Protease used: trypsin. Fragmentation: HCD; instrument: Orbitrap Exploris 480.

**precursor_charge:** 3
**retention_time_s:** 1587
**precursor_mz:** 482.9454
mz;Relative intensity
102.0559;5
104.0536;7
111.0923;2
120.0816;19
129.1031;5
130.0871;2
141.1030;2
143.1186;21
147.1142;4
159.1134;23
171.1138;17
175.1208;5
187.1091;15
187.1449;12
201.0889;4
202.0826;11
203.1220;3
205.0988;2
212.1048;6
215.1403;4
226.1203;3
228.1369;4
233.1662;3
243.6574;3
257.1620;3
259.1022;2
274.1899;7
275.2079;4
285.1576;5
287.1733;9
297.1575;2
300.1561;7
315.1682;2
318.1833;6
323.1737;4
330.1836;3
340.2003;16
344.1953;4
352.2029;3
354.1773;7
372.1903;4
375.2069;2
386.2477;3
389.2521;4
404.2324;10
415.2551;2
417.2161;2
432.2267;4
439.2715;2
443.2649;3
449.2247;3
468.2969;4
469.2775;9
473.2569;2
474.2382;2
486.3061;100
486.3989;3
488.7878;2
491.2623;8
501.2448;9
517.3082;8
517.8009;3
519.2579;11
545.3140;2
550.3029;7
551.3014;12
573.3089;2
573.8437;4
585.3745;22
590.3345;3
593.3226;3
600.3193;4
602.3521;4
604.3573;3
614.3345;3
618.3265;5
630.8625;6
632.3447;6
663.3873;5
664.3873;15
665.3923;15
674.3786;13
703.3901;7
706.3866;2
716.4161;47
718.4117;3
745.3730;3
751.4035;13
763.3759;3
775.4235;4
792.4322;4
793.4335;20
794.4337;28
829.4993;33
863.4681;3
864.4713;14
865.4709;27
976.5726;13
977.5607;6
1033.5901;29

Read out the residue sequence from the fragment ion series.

A precursor at m/z 482.9454 with charge 3+ means a neutral mass of 1445.814 Da.

y ions in order from the C-terminus, measured from water plus a proton (19.018):
y1 147.1142: +128.0964 = K
y2 275.2079: +128.0937 = K
y3 389.2521: +114.0442 = N
y4 486.3061: +97.0540 = P
y5 585.3745: +99.0684 = V
y6 716.4161: +131.0416 = M
y7 829.4993: +113.0832 = L/I
y8 976.5726: +147.0733 = F
y9 1033.5901: +57.0175 = G
From the final y ion to the full peptide (MH+): 413.23 = an unread stretch

Beginning at a proton (1.007), read the b ions from the N-terminus:
b2 187.1091: +186.1018 = tentatively S + V, order unknown
b ion 618.3265: +431.2174 = an unread stretch

Joining the ladders at b 187.1091 and y 1033.5901: 227.13 = tentatively A + R, or L/I + N, or Q + V, order unknown

That gives [186.1018][227.13]GFLMVPNKK; these steps do not settle the rest. I and L are not distinguished.

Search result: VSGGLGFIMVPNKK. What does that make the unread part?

VS accounts for the 186.1018 gap (calc. 186.100).
GGL accounts for the 227.13 gap (calc. 227.127).
Total: 1445.806 Da calculated, 1445.814 Da from the precursor.

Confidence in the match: 99%
Annotation: {"imm M": 104.0536, "imm F": 120.0816, "y1-H2O": 129.1031, "y1-NH3": 130.0871, "y1": 147.1142, "a2": 159.1134, "b2": 187.1091, "internal-SGG": 202.0826, "internal-GF": 205.0988, "internal-PN": 212.1048, "b3-H2O": 226.1203, "internal-GGL": 228.1369, "y4^2+": 243.6574, "y2": 275.2079, "internal-GGLG": 285.1576, "internal-SGGL": 315.1682, "internal-LGF": 318.1833, "internal-PNK": 340.2003, "internal-GLGF": 375.2069, "y3": 389.2521, "y7^2+": 415.2551, "internal-VPNK": 439.2715, "internal-GFIM": 449.2247, "y4-H2O": 468.2969, "y4-NH3": 469.2775, "y4": 486.3061, "y8^2+": 488.7878, "y10^2+": 573.8437, "y5": 585.3745, "a7": 590.3345, "b7-H2O": 600.3193, "y11^2+": 602.3521, "b7": 618.3265, "y12^2+": 630.8625, "y13^2+": 674.3786, "y6": 716.4161, "y7": 829.4993, "y8": 976.5726, "y9": 1033.5901}
Looks chimeric with: VAELFEVR (2+, m/z 481.77): b2 171.1138, y1 175.1208, y2 274.1899, b3 300.1561, y4 550.3029, y5 663.3873, y6 792.4322, y7 863.4681